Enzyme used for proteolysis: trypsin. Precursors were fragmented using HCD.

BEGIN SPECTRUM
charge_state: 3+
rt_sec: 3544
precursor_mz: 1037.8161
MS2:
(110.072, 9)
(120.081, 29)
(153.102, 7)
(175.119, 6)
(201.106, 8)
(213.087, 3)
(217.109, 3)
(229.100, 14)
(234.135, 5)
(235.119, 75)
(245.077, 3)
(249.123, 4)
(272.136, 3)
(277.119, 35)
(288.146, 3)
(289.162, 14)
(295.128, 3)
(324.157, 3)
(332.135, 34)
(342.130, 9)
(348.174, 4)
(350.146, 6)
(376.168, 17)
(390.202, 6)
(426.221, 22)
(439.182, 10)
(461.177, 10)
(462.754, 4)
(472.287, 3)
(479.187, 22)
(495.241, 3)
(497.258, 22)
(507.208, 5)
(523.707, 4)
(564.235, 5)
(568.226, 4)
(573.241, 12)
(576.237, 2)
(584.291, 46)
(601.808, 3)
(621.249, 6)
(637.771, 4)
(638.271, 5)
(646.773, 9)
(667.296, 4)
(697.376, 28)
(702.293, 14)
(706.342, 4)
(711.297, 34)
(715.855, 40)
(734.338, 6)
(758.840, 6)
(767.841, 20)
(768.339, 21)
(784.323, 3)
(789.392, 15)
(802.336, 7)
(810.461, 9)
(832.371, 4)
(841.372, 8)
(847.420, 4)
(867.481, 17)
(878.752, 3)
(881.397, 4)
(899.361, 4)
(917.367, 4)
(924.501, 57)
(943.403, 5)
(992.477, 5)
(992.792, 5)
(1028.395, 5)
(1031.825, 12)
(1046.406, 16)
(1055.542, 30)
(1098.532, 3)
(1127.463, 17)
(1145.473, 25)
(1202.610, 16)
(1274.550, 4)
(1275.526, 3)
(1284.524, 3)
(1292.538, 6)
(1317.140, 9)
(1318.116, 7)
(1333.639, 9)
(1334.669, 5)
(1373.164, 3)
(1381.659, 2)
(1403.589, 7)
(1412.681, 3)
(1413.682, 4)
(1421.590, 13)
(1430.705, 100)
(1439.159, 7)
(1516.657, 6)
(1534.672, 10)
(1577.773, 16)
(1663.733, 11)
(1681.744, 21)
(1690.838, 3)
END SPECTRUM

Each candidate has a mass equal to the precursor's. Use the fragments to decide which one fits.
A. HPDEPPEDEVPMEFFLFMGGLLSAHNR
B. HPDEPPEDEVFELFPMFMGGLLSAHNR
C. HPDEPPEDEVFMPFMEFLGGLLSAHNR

Candidate B, HPDEPPEDEVFELFPMFMGGLLSAHNR. Count of matched b and y ions: 26 for A, 39 for B and 25 for C.

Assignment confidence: confident
What each peak is: 175.119 -> y1, 289.162 -> y2, 426.221 -> y3, 497.258 -> y4, 584.291 -> y5, 697.376 -> y6, 810.461 -> y7, 867.481 -> y8, 924.501 -> y9, 462.754 -> y9²⁺, 1055.542 -> y10, 1202.610 -> y11, 601.808 -> y11²⁺, 1333.639 -> y12, 1430.705 -> y13, 715.855 -> y13²⁺, 1577.773 -> y14, 789.392 -> y14²⁺, 1317.140 -> y23²⁺, 1381.659 -> y24²⁺, 1439.159 -> y25²⁺, 235.119 -> b2, 350.146 -> b3, 479.187 -> b4, 576.237 -> b5, 802.336 -> b7, 917.367 -> b8, 1046.406 -> b9, 523.707 -> b9²⁺, 1145.473 -> b10, 573.241 -> b10²⁺, 1292.538 -> b11, 646.773 -> b11²⁺, 1421.590 -> b12, 711.297 -> b12²⁺, 1534.672 -> b13, 767.841 -> b13²⁺, 1681.744 -> b14, 841.372 -> b14²⁺, 272.136 -> y2-NH3, 1412.681 -> y13-H2O, 1413.682 -> y13-NH3, 217.109 -> b2-H2O, 332.135 -> b3-H2O, 461.177 -> b4-H2O, 784.323 -> b7-H2O, 899.361 -> b8-H2O, 1028.395 -> b9-H2O, 1127.463 -> b10-H2O, 564.235 -> b10-H2O²⁺, 637.771 -> b11-H2O²⁺, 702.293 -> b12-H2O²⁺, 1516.657 -> b13-H2O, 758.840 -> b13-H2O²⁺, 1663.733 -> b14-H2O, 832.371 -> b14-H2O²⁺, 201.106 -> int PM-CO, 213.087 -> int PD, 229.100 -> int PM, 245.077 -> int DE, 249.123 -> int FE-CO, 277.119 -> int FE, 324.157 -> int EPP, 342.130 -> int PDE, 376.168 -> int FPM, 390.202 -> int FEL, 439.182 -> int PDEP, 507.208 -> int PMFM, 568.226 -> int PPEDE, 621.249 -> int PMFMGG, 667.296 -> int PPEDEV, 110.072 -> imm(H), 120.081 -> imm(F), 638.271 -> b11-H2O²⁺ iso1, 768.339 -> b13²⁺ iso1